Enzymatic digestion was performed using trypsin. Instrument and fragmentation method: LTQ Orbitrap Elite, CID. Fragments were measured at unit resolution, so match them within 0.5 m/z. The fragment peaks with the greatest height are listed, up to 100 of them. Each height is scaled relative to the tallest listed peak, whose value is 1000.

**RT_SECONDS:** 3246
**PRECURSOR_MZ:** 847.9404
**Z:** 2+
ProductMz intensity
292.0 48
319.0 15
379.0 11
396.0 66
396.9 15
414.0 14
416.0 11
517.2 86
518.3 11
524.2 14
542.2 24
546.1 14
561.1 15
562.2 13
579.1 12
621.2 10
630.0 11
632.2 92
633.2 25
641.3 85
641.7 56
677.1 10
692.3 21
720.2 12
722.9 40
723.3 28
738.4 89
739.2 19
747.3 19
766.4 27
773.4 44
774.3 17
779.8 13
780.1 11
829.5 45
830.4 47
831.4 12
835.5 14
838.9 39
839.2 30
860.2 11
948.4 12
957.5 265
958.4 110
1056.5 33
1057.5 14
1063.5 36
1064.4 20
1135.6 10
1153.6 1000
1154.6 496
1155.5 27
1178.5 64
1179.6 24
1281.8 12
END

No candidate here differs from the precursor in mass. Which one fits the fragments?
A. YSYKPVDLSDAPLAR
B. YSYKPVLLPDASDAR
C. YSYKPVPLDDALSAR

C fits best.

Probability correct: 0.99
Fragment ions: 517.2 -> y(5), 632.2 -> y(6), 957.5 -> y(9), 1056.5 -> y(10), 1153.6 -> y(11), 641.3 -> y(12)^2, 722.9 -> y(13)^2, 766.4 -> y(14)^2, 542.2 -> b(4), 738.4 -> b(6), 1063.5 -> b(9), 1178.5 -> b(10), 396.0 -> b(3)-18, 838.9 -> precursor-18^2, 396.9 -> b(3)-18 iso1, 518.3 -> y(5) iso1, 633.2 -> y(6) iso1, 739.2 -> b(6) iso1, 958.4 -> y(9) iso1, 1057.5 -> y(10) iso1, 1064.4 -> b(9) iso1, 1154.6 -> y(11) iso1, 1179.6 -> b(10) iso1